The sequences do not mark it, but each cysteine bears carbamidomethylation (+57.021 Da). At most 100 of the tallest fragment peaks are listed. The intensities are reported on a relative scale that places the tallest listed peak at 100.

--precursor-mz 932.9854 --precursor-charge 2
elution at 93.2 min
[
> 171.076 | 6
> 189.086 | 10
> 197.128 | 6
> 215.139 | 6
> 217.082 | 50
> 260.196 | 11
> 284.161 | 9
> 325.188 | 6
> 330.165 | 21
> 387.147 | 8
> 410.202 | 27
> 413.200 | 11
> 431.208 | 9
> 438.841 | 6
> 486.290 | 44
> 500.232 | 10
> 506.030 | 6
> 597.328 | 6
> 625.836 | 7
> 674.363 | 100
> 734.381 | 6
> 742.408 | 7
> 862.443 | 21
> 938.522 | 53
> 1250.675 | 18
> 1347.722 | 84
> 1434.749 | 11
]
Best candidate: SEITSPPSQPVQQPELK, probability 0.99
Modified residues: none
Monoisotopic mass: 1863.9578 Da
Precursor mass error: -0.8 ppm
Backbone bonds with an ion: 9 of 16
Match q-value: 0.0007
Measured neutral mass: 1863.956 Da
Residues the ladder does not order: S1-E2, P7-Q9, P10-V11, P14-E15, L16-K17
Interpreted peaks:
  260.20 y2
  486.29 y4
  742.41 y6
  938.52 y8
  1250.68 y11
  625.84 y11 2+
  1347.72 y12
  674.36 y12 2+
  1434.75 y13
  217.08 b2
  330.17 b3
  431.21 b4
  597.33 y5-NH3
  413.20 b4-H2O
  500.23 b5-H2O
  189.09 a2
  197.13 int. PV
  215.14 int. IT
  325.19 int. QPV
  410.20 int. PPSQ

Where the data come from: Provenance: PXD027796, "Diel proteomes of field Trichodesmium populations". Sample details: organism: Trichodesmium; material: colonies of mixed morphology; setting: open ocean surface, subtropical Atlantic; extract: SDS protein extract, tryptic digest. The protease used was trypsin. Run on Q Exactive HF.